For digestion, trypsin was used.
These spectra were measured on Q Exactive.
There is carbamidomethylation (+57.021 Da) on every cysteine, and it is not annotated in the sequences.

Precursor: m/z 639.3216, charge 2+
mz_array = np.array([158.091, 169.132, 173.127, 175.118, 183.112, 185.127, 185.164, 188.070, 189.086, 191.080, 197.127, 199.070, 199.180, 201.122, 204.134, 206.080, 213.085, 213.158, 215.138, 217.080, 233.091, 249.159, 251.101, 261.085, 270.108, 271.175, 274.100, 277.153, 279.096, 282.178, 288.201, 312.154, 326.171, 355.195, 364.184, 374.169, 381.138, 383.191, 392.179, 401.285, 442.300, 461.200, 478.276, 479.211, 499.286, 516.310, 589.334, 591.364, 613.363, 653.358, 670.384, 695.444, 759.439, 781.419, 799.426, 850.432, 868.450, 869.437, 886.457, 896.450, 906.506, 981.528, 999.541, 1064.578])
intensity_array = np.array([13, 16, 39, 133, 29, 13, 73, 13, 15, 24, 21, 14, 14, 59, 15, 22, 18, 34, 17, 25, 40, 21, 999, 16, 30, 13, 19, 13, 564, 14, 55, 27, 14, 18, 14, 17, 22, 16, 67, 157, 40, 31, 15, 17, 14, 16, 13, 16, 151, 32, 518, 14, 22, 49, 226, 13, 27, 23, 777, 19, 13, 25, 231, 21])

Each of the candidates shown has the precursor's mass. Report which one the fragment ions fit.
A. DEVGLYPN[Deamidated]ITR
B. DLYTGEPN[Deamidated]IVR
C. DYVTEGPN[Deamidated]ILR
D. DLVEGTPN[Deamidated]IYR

C, i.e. DYVTEGPN[Deamidated]ILR.

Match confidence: 99%
Marked peaks: [(251.10, "a2"), (279.10, "b2"), (670.38, "y6"), (999.54, "y9"), (799.43, "y7"), (401.29, "y3"), (613.36, "y5"), (175.12, "y1"), (201.12, "int(VT)"), (288.20, "y2"), (781.42, "y7-H2O"), (173.13, "int(VT-CO)"), (653.36, "y6-NH3"), (461.20, "b4-H2O"), (270.11, "int(GPN[Deamidated])"), (183.11, "int(VT-H2O)"), (981.53, "y9-H2O"), (213.09, "int(PN[Deamidated])"), (479.21, "b4"), (516.31, "y4"), (383.19, "int(GPN[Deamidated]I)"), (261.09, "b2-H2O"), (326.17, "int(PN[Deamidated]I)"), (499.29, "y4-NH3"), (364.18, "int(YVT)"), (158.09, "y1-NH3"), (271.18, "y2-NH3")]